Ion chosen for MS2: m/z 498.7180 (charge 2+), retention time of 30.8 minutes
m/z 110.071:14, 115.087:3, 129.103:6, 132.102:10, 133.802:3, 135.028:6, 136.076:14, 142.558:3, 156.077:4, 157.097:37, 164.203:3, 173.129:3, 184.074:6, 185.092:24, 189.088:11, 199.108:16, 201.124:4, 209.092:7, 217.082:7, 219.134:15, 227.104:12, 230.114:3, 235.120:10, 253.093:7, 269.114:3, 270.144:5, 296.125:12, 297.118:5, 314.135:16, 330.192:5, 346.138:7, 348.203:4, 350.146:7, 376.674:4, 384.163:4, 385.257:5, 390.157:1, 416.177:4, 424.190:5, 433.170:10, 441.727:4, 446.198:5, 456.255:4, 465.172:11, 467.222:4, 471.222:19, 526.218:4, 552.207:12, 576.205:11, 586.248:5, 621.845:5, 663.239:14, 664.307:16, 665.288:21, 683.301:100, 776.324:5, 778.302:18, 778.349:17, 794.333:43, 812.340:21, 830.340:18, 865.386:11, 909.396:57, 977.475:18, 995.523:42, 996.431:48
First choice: SPEPDHDSL
Confidence: 99%
Modified residues: none
Formula: C41H61N11O18
Theoretical neutral mass: 995.4196 Da
Bonds covered: 7 of 8
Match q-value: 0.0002
Protein match: Proline-rich acidic protein 1 (PRAP1, Q96NZ9)
Stretches of unproven order: H6-D7
Matched peaks:
- 110.071: H immonium
- 132.102: y1
- 157.097: a2
- 185.092: b2
- 199.108: PE-CO internal
- 201.124: y2-H2O
- 209.092: PE-H2O internal
- 219.134: y2
- 227.104: PE internal
- 253.093: DH internal
- 296.125: b3-H2O
- 314.135: b3
- 350.146: PDH internal
- 433.170: b8++
- 446.198: y8-H2O++
- 465.172: PDHD internal
- 471.222: y4
- 526.218: b5
- 552.207: PDHDS internal
- 586.248: y5
- 665.288: y6-H2O
- 683.301: y6
- 778.302: b7
- 794.333: y7-H2O
- 812.340: y7
- 909.396: y8
- 996.431: precursor

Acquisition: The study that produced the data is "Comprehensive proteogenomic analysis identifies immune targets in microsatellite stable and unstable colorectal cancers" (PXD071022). organism=Homo sapiens. Sample details: material: primary tumor tissue (large intestine); clinical group: colorectal adenocarcinoma; extract: HLA class I peptides (W6/32 immunoprecipitation). Note that the peptides were measured with no protease digestion. Instrument for these spectra: Orbitrap Ascend.